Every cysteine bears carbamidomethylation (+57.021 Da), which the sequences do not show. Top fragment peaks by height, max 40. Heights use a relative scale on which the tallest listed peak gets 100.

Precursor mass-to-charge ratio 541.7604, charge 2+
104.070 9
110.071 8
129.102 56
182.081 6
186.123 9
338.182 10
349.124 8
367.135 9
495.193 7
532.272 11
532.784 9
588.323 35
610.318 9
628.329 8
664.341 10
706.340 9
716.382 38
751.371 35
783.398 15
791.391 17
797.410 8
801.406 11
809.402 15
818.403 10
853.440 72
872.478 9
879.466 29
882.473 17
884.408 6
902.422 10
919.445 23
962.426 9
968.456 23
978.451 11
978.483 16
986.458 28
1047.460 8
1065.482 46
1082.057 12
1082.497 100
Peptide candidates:
1. NDHQHIRY | 0.99
Modified residues: none | Theoretical neutral mass: 1081.5053 Da | Precursor mass error: +0.8 ppm | Intensity explained: 25% | Bond coverage: 5 of 7 | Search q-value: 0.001 | Order taken from the database: N1-D2, H5-I6
Explained peaks:
y(1)+ +Y	182.081
y(2)+ +R	338.182
y(4)+ +HI	588.323
y(5)+ +Q	716.382
y(6)+ +H	853.440
b(3)+ +NDH	367.135
b(4)+ +Q	495.193
b(3)-H2O+	349.124
b(7)-NH3+	884.408
imm(H)	110.071

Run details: Peptides analyzed as is, no protease digest. The data come from Orbitrap Fusion Lumos.